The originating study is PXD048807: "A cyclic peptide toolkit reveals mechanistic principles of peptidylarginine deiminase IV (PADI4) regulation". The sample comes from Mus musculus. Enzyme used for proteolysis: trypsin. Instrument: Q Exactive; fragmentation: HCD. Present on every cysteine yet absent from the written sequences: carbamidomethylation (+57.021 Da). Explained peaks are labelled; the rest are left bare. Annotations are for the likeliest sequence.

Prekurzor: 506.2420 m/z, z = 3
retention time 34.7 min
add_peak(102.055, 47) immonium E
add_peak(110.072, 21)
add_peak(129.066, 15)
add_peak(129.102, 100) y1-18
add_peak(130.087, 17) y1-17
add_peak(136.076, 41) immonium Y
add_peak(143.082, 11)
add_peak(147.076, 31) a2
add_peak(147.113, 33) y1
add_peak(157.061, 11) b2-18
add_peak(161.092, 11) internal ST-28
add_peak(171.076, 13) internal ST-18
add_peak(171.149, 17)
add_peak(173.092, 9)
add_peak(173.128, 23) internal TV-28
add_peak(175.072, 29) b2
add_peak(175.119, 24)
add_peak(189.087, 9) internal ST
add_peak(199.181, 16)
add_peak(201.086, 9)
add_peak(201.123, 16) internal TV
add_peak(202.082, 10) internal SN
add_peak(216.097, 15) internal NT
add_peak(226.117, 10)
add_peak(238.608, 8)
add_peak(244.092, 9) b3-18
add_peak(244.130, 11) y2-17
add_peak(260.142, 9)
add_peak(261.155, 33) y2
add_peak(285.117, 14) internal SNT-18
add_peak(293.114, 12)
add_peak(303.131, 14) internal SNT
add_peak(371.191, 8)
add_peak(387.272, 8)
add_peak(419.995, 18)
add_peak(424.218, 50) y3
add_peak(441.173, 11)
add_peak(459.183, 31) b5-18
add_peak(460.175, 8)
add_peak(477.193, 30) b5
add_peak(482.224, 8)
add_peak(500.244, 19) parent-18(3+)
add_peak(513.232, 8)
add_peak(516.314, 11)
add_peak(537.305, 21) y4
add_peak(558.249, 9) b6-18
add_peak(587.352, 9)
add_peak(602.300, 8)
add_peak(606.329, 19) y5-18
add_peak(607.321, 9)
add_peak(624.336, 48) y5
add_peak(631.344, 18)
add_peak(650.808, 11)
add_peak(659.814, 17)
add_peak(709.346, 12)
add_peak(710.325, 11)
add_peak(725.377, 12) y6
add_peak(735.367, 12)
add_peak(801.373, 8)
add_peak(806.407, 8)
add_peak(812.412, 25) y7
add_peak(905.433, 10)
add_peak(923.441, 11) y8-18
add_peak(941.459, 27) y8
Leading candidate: SSSNTVESTSLYNK
Reliability: very high
Mods: none | Molecular formula: C62H101N17O27 | Precursor mass error: -0.7 ppm | Explained intensity: 68% | Bond coverage: 10 of 13 | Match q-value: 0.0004 | Protein's organism: Mus musculus | Observed mass: 1515.704 Da | Residues whose order the peaks leave open: S3-T5
Looks chimeric with: VVDRDSEEAEVIR [z=3] - 175.12 y1 | 387.27 y3 | 516.31 y4 | 587.35 y5 | 801.37 b7